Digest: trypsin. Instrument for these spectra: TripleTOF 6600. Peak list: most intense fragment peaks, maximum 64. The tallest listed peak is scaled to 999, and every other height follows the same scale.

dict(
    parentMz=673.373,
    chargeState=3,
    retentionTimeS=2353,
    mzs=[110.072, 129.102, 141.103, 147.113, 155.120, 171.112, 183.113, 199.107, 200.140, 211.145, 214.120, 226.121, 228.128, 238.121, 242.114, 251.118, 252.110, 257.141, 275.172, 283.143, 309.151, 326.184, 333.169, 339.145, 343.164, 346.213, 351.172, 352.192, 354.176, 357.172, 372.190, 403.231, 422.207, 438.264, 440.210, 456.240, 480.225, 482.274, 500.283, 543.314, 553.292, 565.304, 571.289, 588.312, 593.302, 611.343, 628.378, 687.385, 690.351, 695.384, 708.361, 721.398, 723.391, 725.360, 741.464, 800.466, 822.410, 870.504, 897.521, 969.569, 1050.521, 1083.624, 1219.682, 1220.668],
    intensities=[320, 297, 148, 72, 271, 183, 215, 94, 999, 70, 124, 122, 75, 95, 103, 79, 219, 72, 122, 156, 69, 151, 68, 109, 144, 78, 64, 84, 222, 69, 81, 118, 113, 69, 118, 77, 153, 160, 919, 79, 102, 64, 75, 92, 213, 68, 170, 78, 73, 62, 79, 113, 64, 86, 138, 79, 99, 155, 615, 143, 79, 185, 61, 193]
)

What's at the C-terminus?
Lysine, i.e. K.

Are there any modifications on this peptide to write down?
The answer is no.

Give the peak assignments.
ion	m/z
y1 +K	147.113
y3 +GA	275.172
y4 +A	346.213
y5 +G	403.231
y6 +P	500.283
y7 +K	628.378
y8 +L	741.464
y9 +E	870.504
y10 +V	969.569
y11 +N	1083.624
y12 +H	1220.668
y1-H2O	129.102
a2	200.140
int. PGA	226.121
int. PGAG	283.143
int. NVE	343.164
int. PGAGA	354.176
int. HNVE	480.225
H immonium	110.072

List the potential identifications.
NIPTGTTIHNVELKPGAGAK
Match confidence: 0.99

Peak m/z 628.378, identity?
For m/z 628.378, the assignment is y7: the last 7 residues (KPGAGAK), charge 1+.

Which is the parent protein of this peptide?
Large ribosomal subunit protein uL2 (rplB, Q8NT05), residues 135 to 154.